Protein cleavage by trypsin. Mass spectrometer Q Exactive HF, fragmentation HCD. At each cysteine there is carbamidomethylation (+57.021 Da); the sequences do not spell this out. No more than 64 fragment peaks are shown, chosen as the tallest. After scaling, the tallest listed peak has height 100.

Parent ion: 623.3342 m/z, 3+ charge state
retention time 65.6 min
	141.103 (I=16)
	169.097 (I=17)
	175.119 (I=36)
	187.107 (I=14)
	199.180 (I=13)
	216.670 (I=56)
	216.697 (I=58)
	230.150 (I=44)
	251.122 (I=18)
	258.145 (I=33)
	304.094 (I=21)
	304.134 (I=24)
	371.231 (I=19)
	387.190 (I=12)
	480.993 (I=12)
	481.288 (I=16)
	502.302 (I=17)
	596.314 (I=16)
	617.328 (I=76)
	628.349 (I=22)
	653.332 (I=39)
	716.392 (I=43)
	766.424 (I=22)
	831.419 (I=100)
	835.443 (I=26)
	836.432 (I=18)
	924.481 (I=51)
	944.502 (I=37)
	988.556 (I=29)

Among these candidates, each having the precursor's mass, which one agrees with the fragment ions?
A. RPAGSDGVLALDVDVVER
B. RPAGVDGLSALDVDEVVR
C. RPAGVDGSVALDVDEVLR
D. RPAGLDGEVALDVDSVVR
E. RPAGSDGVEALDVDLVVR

Choice B (RPAGVDGLSALDVDEVVR).

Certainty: firm, 99%
Matched peaks: 175.119 [y1] | 502.302 [y4] | 617.328 [y5] | 716.392 [y6] | 831.419 [y7] | 944.502 [y8] | 481.288 [b5] | 596.314 [b6] | 653.332 [b7] | 766.424 [b8] | 924.481 [b10] | 835.443 [b9-H2O] | 836.432 [b9-NH3] | 141.103 [internal PA-CO] | 169.097 [internal PA] | 258.145 [internal GLS] | 387.190 [internal SALD]